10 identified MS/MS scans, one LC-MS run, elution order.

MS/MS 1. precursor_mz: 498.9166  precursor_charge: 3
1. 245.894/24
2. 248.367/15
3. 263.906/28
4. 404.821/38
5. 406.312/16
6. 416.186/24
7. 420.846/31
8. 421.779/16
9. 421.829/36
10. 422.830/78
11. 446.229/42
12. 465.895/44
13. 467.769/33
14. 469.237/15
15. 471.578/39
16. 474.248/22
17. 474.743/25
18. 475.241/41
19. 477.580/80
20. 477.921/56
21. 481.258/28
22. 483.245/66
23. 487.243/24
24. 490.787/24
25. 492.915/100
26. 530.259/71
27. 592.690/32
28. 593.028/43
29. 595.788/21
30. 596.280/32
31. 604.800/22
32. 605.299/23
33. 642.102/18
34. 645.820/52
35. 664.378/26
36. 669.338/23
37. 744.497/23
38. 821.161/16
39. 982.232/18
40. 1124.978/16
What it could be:
- ASKQDGPM(+15.99)PKPHSV (confidence 90%)
Organism: Homo sapiens | Stretches of unproven order: S2-K3, Q4-D5, G6-M8, P9-H12, S13-V14
Annotated peaks:
1. 245.894/24 "n/a"
2. 248.367/15 "n/a"
3. 263.906/28 "n/a"
4. 404.821/38 "n/a"
5. 406.312/16 "n/a"
6. 416.186/24 "b8 2+"
7. 420.846/31 "n/a"
8. 421.779/16 "n/a"
9. 421.829/36 "n/a"
10. 422.830/78 "n/a"
11. 446.229/42 "y8-NH3 2+"
12. 465.895/44 "n/a"
13. 467.769/33 "n/a"
14. 469.237/15 "n/a"
15. 471.578/39 "n/a"
16. 474.248/22 "y9-H2O 2+"
17. 474.743/25 "y9-NH3 2+"
18. 475.241/41 "y13 3+"
19. 477.580/80 "n/a"
20. 477.921/56 "n/a"
21. 481.258/28 "n/a"
22. 483.245/66 "y9 2+"
23. 487.243/24 "n/a"
24. 490.787/24 "n/a"
25. 492.915/100 "prec-H2O 3+"
26. 530.259/71 "b5"
27. 592.690/32 "n/a"
28. 593.028/43 "n/a"
29. 595.788/21 "y11-H2O 2+"
30. 596.280/32 "y11-NH3 2+"
31. 604.800/22 "y11 2+"
32. 605.299/23 "y11 2+ 13C"
33. 642.102/18 "n/a"
34. 645.820/52 "b12 2+"
35. 664.378/26 "y6"
36. 669.338/23 "n/a"
37. 744.497/23 "n/a"
38. 821.161/16 "n/a"
39. 982.232/18 "n/a"
40. 1124.978/16 "n/a"

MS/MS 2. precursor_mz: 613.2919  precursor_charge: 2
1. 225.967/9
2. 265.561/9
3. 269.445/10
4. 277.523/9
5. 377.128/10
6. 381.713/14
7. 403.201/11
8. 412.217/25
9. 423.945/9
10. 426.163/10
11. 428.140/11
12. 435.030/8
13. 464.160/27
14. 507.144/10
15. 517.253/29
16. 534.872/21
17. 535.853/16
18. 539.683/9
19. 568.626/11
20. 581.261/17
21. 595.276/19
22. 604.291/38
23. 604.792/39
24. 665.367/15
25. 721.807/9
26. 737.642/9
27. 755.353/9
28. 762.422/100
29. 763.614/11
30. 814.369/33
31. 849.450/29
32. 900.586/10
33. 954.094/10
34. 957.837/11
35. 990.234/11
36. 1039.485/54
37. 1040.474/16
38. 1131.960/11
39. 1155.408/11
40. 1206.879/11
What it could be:
- SSSDSPPRPQPA (confidence 90%)
Organism: Homo sapiens | Stretches of unproven order: S1-D4, P7-R8, P9-Q10, P11-A12
Annotated peaks:
1. 225.967/9 "n/a"
2. 265.561/9 "n/a"
3. 269.445/10 "n/a"
4. 277.523/9 "n/a"
5. 377.128/10 "b4"
6. 381.713/14 "y7 2+"
7. 403.201/11 "n/a"
8. 412.217/25 "y4"
9. 423.945/9 "n/a"
10. 426.163/10 "n/a"
11. 428.140/11 "n/a"
12. 435.030/8 "n/a"
13. 464.160/27 "b5"
14. 507.144/10 "n/a"
15. 517.253/29 "y10-H2O 2+"
16. 534.872/21 "n/a"
17. 535.853/16 "n/a"
18. 539.683/9 "n/a"
19. 568.626/11 "n/a"
20. 581.261/17 "n/a"
21. 595.276/19 "n/a"
22. 604.291/38 "prec-H2O 2+"
23. 604.792/39 "prec-H2O 2+ 13C"
24. 665.367/15 "y6"
25. 721.807/9 "n/a"
26. 737.642/9 "n/a"
27. 755.353/9 "n/a"
28. 762.422/100 "y7"
29. 763.614/11 "n/a"
30. 814.369/33 "b8"
31. 849.450/29 "y8"
32. 900.586/10 "n/a"
33. 954.094/10 "n/a"
34. 957.837/11 "n/a"
35. 990.234/11 "n/a"
36. 1039.485/54 "b10"
37. 1040.474/16 "n/a"
38. 1131.960/11 "n/a"
39. 1155.408/11 "n/a"
40. 1206.879/11 "n/a"

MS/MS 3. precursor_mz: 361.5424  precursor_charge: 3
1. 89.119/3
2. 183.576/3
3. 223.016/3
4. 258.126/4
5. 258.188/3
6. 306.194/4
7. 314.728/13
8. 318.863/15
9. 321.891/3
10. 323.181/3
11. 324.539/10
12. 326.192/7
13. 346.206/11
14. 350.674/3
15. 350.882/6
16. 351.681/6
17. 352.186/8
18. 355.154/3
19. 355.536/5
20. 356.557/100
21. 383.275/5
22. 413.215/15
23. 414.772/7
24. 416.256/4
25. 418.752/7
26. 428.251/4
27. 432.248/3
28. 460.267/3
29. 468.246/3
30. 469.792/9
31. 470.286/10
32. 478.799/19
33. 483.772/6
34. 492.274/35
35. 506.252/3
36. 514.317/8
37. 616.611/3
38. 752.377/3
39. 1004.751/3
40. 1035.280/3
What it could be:
- RLLMHGKEV (confidence 90%)
Stretches of unproven order: R1-L3, G6-K7, E8-V9
Annotated peaks:
1. 89.119/3 "n/a"
2. 183.576/3 "n/a"
3. 223.016/3 "n/a"
4. 258.126/4 "n/a"
5. 258.188/3 "n/a"
6. 306.194/4 "n/a"
7. 314.728/13 "n/a"
8. 318.863/15 "n/a"
9. 321.891/3 "n/a"
10. 323.181/3 "n/a"
11. 324.539/10 "n/a"
12. 326.192/7 "b5 2+"
13. 346.206/11 "n/a"
14. 350.674/3 "y6 2+"
15. 350.882/6 "n/a"
16. 351.681/6 "n/a"
17. 352.186/8 "n/a"
18. 355.154/3 "n/a"
19. 355.536/5 "prec-H2O 3+"
20. 356.557/100 "n/a"
21. 383.275/5 "b3"
22. 413.215/15 "n/a"
23. 414.772/7 "n/a"
24. 416.256/4 "n/a"
25. 418.752/7 "b7 2+"
26. 428.251/4 "n/a"
27. 432.248/3 "y4"
28. 460.267/3 "n/a"
29. 468.246/3 "n/a"
30. 469.792/9 "n/a"
31. 470.286/10 "n/a"
32. 478.799/19 "n/a"
33. 483.772/6 "n/a"
34. 492.274/35 "n/a"
35. 506.252/3 "n/a"
36. 514.317/8 "b4"
37. 616.611/3 "n/a"
38. 752.377/3 "n/a"
39. 1004.751/3 "n/a"
40. 1035.280/3 "n/a"

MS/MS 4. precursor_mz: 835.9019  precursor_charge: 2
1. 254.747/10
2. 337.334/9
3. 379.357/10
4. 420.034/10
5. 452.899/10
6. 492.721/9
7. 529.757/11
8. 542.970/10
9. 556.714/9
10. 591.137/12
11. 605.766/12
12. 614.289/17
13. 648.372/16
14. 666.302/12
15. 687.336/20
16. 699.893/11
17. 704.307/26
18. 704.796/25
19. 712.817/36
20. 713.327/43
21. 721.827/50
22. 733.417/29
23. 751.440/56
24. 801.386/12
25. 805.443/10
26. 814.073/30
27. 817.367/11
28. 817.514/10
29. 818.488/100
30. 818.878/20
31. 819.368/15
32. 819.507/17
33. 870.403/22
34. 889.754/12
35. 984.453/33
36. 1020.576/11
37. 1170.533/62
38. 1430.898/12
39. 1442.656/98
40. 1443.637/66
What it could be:
- RQTNNQQNWGSQPI (confidence 90%)
Organism: Homo sapiens | Stretches of unproven order: R1-N5, G10-Q12, P13-I14
Annotated peaks:
1. 254.747/10 "n/a"
2. 337.334/9 "n/a"
3. 379.357/10 "n/a"
4. 420.034/10 "n/a"
5. 452.899/10 "n/a"
6. 492.721/9 "b8 2+"
7. 529.757/11 "n/a"
8. 542.970/10 "n/a"
9. 556.714/9 "n/a"
10. 591.137/12 "n/a"
11. 605.766/12 "b10-NH3 2+"
12. 614.289/17 "b5"
13. 648.372/16 "n/a"
14. 666.302/12 "n/a"
15. 687.336/20 "y6"
16. 699.893/11 "n/a"
17. 704.307/26 "n/a"
18. 704.796/25 "n/a"
19. 712.817/36 "b12-H2O 2+"
20. 713.327/43 "b12-NH3 2+"
21. 721.827/50 "b12 2+"
22. 733.417/29 "n/a"
23. 751.440/56 "n/a"
24. 801.386/12 "y7"
25. 805.443/10 "n/a"
26. 814.073/30 "n/a"
27. 817.367/11 "n/a"
28. 817.514/10 "n/a"
29. 818.488/100 "n/a"
30. 818.878/20 "n/a"
31. 819.368/15 "n/a"
32. 819.507/17 "n/a"
33. 870.403/22 "b7"
34. 889.754/12 "n/a"
35. 984.453/33 "b8"
36. 1020.576/11 "n/a"
37. 1170.533/62 "b9"
38. 1430.898/12 "n/a"
39. 1442.656/98 "b12"
40. 1443.637/66 "n/a"

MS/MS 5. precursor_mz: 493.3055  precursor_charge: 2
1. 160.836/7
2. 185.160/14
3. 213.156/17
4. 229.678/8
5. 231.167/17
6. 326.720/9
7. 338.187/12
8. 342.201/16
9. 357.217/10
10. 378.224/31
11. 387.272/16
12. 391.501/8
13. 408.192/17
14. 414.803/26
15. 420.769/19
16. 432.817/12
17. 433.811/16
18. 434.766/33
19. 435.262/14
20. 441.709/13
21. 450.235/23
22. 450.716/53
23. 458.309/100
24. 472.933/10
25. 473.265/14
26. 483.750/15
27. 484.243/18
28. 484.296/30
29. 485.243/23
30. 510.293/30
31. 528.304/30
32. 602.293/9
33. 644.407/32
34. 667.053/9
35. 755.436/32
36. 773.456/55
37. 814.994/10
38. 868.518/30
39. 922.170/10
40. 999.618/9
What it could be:
- VLESVARIV (confidence 99%)
Organism: Homo sapiens | Stretches of unproven order: V1-L2, S4-V5
Annotated peaks:
1. 160.836/7 "n/a"
2. 185.160/14 "n/a"
3. 213.156/17 "b2"
4. 229.678/8 "n/a"
5. 231.167/17 "y2"
6. 326.720/9 "n/a"
7. 338.187/12 "n/a"
8. 342.201/16 "b3"
9. 357.217/10 "n/a"
10. 378.224/31 "b7 2+"
11. 387.272/16 "y3"
12. 391.501/8 "n/a"
13. 408.192/17 "n/a"
14. 414.803/26 "n/a"
15. 420.769/19 "n/a"
16. 432.817/12 "n/a"
17. 433.811/16 "n/a"
18. 434.766/33 "b8 2+"
19. 435.262/14 "y8-NH3 2+"
20. 441.709/13 "n/a"
21. 450.235/23 "n/a"
22. 450.716/53 "n/a"
23. 458.309/100 "y4"
24. 472.933/10 "n/a"
25. 473.265/14 "n/a"
26. 483.750/15 "n/a"
27. 484.243/18 "n/a"
28. 484.296/30 "prec-H2O 2+"
29. 485.243/23 "n/a"
30. 510.293/30 "b5-H2O"
31. 528.304/30 "b5"
32. 602.293/9 "n/a"
33. 644.407/32 "y6"
34. 667.053/9 "n/a"
35. 755.436/32 "b7"
36. 773.456/55 "y7"
37. 814.994/10 "n/a"
38. 868.518/30 "b8"
39. 922.170/10 "n/a"
40. 999.618/9 "n/a"

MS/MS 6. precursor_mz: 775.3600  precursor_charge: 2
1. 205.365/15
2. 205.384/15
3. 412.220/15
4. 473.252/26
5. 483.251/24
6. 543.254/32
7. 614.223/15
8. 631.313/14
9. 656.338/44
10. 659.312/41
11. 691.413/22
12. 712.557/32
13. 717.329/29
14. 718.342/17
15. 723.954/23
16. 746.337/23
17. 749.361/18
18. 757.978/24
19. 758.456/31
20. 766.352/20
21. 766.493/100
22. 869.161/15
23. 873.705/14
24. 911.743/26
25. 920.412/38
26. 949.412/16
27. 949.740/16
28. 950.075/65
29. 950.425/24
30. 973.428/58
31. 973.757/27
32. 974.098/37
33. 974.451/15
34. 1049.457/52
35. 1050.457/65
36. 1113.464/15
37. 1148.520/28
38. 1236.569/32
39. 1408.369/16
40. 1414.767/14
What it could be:
- SGVASVESSSGEAFHV (confidence 90%)
Organism: Bos taurus | Stretches of unproven order: S1-V6, G11-E12, F14-V16
Annotated peaks:
1. 205.365/15 "n/a"
2. 205.384/15 "n/a"
3. 412.220/15 "n/a"
4. 473.252/26 "y4"
5. 483.251/24 "b6-H2O"
6. 543.254/32 "n/a"
7. 614.223/15 "n/a"
8. 631.313/14 "n/a"
9. 656.338/44 "n/a"
10. 659.312/41 "y6"
11. 691.413/22 "n/a"
12. 712.557/32 "n/a"
13. 717.329/29 "b8"
14. 718.342/17 "n/a"
15. 723.954/23 "n/a"
16. 746.337/23 "y7"
17. 749.361/18 "n/a"
18. 757.978/24 "n/a"
19. 758.456/31 "n/a"
20. 766.352/20 "prec-H2O 2+"
21. 766.493/100 "n/a"
22. 869.161/15 "n/a"
23. 873.705/14 "n/a"
24. 911.743/26 "n/a"
25. 920.412/38 "y9"
26. 949.412/16 "n/a"
27. 949.740/16 "n/a"
28. 950.075/65 "n/a"
29. 950.425/24 "n/a"
30. 973.428/58 "n/a"
31. 973.757/27 "n/a"
32. 974.098/37 "n/a"
33. 974.451/15 "n/a"
34. 1049.457/52 "y10"
35. 1050.457/65 "y10 13C"
36. 1113.464/15 "n/a"
37. 1148.520/28 "b13"
38. 1236.569/32 "n/a"
39. 1408.369/16 "n/a"
40. 1414.767/14 "n/a"

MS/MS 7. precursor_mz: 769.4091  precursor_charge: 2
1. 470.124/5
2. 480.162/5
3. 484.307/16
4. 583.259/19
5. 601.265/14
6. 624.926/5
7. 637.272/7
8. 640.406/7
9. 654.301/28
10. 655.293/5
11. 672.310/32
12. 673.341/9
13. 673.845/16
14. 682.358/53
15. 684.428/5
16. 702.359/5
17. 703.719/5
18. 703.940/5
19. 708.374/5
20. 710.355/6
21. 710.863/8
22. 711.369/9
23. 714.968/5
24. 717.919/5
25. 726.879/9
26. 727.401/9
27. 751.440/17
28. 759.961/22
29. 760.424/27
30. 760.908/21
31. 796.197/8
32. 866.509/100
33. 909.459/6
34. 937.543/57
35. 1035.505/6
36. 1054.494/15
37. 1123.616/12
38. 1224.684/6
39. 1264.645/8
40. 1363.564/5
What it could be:
- GQQTWAPERPLVGV (confidence 99%)
Organism: Homo sapiens | Stretches of unproven order: G1-Q3, P7-E8, P10-L11
Annotated peaks:
1. 470.124/5 "n/a"
2. 480.162/5 "n/a"
3. 484.307/16 "y5"
4. 583.259/19 "b5-H2O"
5. 601.265/14 "b5"
6. 624.926/5 "n/a"
7. 637.272/7 "n/a"
8. 640.406/7 "y6"
9. 654.301/28 "b6-H2O"
10. 655.293/5 "b6-NH3"
11. 672.310/32 "b6"
12. 673.341/9 "b12-H2O 2+"
13. 673.845/16 "b12-NH3 2+"
14. 682.358/53 "b12 2+"
15. 684.428/5 "n/a"
16. 702.359/5 "b13-NH3 2+"
17. 703.719/5 "n/a"
18. 703.940/5 "n/a"
19. 708.374/5 "n/a"
20. 710.355/6 "n/a"
21. 710.863/8 "b13 2+"
22. 711.369/9 "b13 2+ 13C"
23. 714.968/5 "n/a"
24. 717.919/5 "n/a"
25. 726.879/9 "n/a"
26. 727.401/9 "n/a"
27. 751.440/17 "y7-H2O"
28. 759.961/22 "n/a"
29. 760.424/27 "n/a"
30. 760.908/21 "prec-NH3 2+"
31. 796.197/8 "n/a"
32. 866.509/100 "y8"
33. 909.459/6 "n/a"
34. 937.543/57 "y9"
35. 1035.505/6 "n/a"
36. 1054.494/15 "b9"
37. 1123.616/12 "y10"
38. 1224.684/6 "y11"
39. 1264.645/8 "b11"
40. 1363.564/5 "n/a"

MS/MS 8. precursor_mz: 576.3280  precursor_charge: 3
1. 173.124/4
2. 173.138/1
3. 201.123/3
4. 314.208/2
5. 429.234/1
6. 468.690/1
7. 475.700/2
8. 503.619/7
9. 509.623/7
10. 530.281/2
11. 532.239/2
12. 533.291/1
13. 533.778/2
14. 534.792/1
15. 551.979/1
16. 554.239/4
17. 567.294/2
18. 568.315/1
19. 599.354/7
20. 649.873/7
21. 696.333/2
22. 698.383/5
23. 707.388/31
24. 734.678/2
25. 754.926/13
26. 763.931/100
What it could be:
- SIIDTPGILSGEKQRI (confidence 90%)
Organism: Homo sapiens | Stretches of unproven order: S1-I2, P6-I16
Annotated peaks:
1. 173.124/4 "n/a"
2. 173.138/1 "n/a"
3. 201.123/3 "b2"
4. 314.208/2 "b3"
5. 429.234/1 "b4"
6. 468.690/1 "n/a"
7. 475.700/2 "n/a"
8. 503.619/7 "n/a"
9. 509.623/7 "y14 3+"
10. 530.281/2 "b5"
11. 532.239/2 "n/a"
12. 533.291/1 "n/a"
13. 533.778/2 "n/a"
14. 534.792/1 "n/a"
15. 551.979/1 "n/a"
16. 554.239/4 "n/a"
17. 567.294/2 "n/a"
18. 568.315/1 "n/a"
19. 599.354/7 "y11 2+"
20. 649.873/7 "y12 2+"
21. 696.333/2 "n/a"
22. 698.383/5 "y13-H2O 2+"
23. 707.388/31 "y13 2+"
24. 734.678/2 "n/a"
25. 754.926/13 "y14-H2O 2+"
26. 763.931/100 "y14 2+"

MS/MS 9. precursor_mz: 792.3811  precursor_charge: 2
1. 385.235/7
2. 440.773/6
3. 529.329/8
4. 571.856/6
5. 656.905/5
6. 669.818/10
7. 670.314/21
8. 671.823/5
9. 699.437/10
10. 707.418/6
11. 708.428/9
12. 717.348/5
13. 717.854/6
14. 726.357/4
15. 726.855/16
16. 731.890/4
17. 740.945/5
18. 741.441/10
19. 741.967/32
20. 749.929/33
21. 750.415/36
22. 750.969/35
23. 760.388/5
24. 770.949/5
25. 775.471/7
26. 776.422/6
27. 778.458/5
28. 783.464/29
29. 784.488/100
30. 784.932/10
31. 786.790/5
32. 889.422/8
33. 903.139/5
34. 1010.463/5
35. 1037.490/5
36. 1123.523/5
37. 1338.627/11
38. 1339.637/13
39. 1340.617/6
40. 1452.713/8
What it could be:
- IEFASFEDAKEALN (confidence 90%)
Organism: Homo sapiens | Stretches of unproven order: I1-A4, S5-F6, D8-A9, K10-A12
Annotated peaks:
1. 385.235/7 "n/a"
2. 440.773/6 "n/a"
3. 529.329/8 "n/a"
4. 571.856/6 "n/a"
5. 656.905/5 "n/a"
6. 669.818/10 "b12 2+"
7. 670.314/21 "n/a"
8. 671.823/5 "n/a"
9. 699.437/10 "n/a"
10. 707.418/6 "n/a"
11. 708.428/9 "n/a"
12. 717.348/5 "b13-H2O 2+"
13. 717.854/6 "b13-NH3 2+"
14. 726.357/4 "b13 2+"
15. 726.855/16 "n/a"
16. 731.890/4 "n/a"
17. 740.945/5 "n/a"
18. 741.441/10 "n/a"
19. 741.967/32 "n/a"
20. 749.929/33 "n/a"
21. 750.415/36 "n/a"
22. 750.969/35 "n/a"
23. 760.388/5 "y7"
24. 770.949/5 "n/a"
25. 775.471/7 "n/a"
26. 776.422/6 "n/a"
27. 778.458/5 "n/a"
28. 783.464/29 "n/a"
29. 784.488/100 "n/a"
30. 784.932/10 "n/a"
31. 786.790/5 "n/a"
32. 889.422/8 "y8"
33. 903.139/5 "n/a"
34. 1010.463/5 "b9"
35. 1037.490/5 "n/a"
36. 1123.523/5 "y10"
37. 1338.627/11 "b12"
38. 1339.637/13 "b12 13C"
39. 1340.617/6 "n/a"
40. 1452.713/8 "n/a"

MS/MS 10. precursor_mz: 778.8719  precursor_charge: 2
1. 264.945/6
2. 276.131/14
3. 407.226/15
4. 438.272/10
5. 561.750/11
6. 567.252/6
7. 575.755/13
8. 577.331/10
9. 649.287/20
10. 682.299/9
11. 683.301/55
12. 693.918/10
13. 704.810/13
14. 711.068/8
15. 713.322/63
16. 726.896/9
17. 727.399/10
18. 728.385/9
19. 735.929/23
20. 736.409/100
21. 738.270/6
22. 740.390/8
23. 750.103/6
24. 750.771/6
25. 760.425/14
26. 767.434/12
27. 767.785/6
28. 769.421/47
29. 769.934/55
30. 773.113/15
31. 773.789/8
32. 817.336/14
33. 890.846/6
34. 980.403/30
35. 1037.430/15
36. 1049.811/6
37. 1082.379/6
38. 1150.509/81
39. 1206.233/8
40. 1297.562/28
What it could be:
- NAGDRSTDYGIFQI (confidence 90%)
Organism: Homo sapiens | Stretches of unproven order: N1-D8
Annotated peaks:
1. 264.945/6 "n/a"
2. 276.131/14 "n/a"
3. 407.226/15 "y3"
4. 438.272/10 "n/a"
5. 561.750/11 "n/a"
6. 567.252/6 "b11-NH3 2+"
7. 575.755/13 "b11 2+"
8. 577.331/10 "y5"
9. 649.287/20 "b12 2+"
10. 682.299/9 "n/a"
11. 683.301/55 "n/a"
12. 693.918/10 "n/a"
13. 704.810/13 "b13-NH3 2+"
14. 711.068/8 "n/a"
15. 713.322/63 "b13 2+"
16. 726.896/9 "n/a"
17. 727.399/10 "n/a"
18. 728.385/9 "n/a"
19. 735.929/23 "n/a"
20. 736.409/100 "n/a"
21. 738.270/6 "n/a"
22. 740.390/8 "y6"
23. 750.103/6 "n/a"
24. 750.771/6 "n/a"
25. 760.425/14 "n/a"
26. 767.434/12 "n/a"
27. 767.785/6 "n/a"
28. 769.421/47 "n/a"
29. 769.934/55 "n/a"
30. 773.113/15 "n/a"
31. 773.789/8 "n/a"
32. 817.336/14 "b8"
33. 890.846/6 "n/a"
34. 980.403/30 "b9"
35. 1037.430/15 "b10"
36. 1049.811/6 "n/a"
37. 1082.379/6 "n/a"
38. 1150.509/81 "b11"
39. 1206.233/8 "n/a"
40. 1297.562/28 "b12"

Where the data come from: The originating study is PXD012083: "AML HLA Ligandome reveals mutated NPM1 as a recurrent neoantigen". The biological source of the sample is Homo sapiens. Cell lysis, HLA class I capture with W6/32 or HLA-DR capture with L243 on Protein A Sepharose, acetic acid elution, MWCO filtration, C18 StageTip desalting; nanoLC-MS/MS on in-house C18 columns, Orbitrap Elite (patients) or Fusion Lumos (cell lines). Experimental condition: material: peripheral blood mononuclear cells; clinical group: acute myeloid leukemia; extract: HLA-bound peptides (immunoprecipitation). The peptides under study were measured in the absence of a protease digestion step. Fragmentation was done with CID.